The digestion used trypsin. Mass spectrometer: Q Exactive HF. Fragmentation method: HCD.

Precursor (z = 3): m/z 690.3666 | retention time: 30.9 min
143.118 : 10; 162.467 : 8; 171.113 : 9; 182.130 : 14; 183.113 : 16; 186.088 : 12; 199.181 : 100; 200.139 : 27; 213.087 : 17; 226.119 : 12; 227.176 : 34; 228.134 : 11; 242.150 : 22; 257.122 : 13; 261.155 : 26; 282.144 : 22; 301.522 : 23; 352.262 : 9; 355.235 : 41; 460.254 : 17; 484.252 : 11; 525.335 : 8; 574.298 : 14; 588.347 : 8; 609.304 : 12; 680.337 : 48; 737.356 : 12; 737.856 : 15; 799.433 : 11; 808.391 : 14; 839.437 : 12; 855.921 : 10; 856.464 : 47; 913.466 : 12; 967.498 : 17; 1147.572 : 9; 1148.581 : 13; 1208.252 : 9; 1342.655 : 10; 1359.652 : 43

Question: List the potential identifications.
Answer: LIQVAANPDYQGPNKAQNK (99%)

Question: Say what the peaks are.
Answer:
y2 +NK 261.155
y4 +AQ 460.254
y5 +K 588.347
y7 +PN 799.433
y8 +G 856.464
y10 +YQ 1147.572
y10²⁺ 574.298
y12 +PD 1359.652
y12²⁺ 680.337
y13²⁺ +N 737.356
y15²⁺ +AA 808.391
b2 +LI 227.176
b3 +Q 355.235
b5 +VA 525.335
y8-NH3 839.437
y9-NH3 967.498
y9-NH3²⁺ 484.252
y12-NH3 1342.655
a2 199.181
internal VA-CO 143.118
internal VA 171.113
internal AN 186.088
internal KA 200.139
internal PD 213.087
internal QV 228.134
internal IQ 242.150
internal AAN 257.122
y13²⁺ isotope 737.856
y10 isotope 1148.581

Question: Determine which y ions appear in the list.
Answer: y2, y4, y5, y7, y8, y10, y12, y13 and y15.

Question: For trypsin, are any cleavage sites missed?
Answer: 1 skipped, after K15.

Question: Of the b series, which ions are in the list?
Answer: b2, b3 and b5.

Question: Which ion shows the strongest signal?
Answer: Ion a2 is the peak at m/z 199.181: the first 2 residues (LI), charge 1+, minus CO.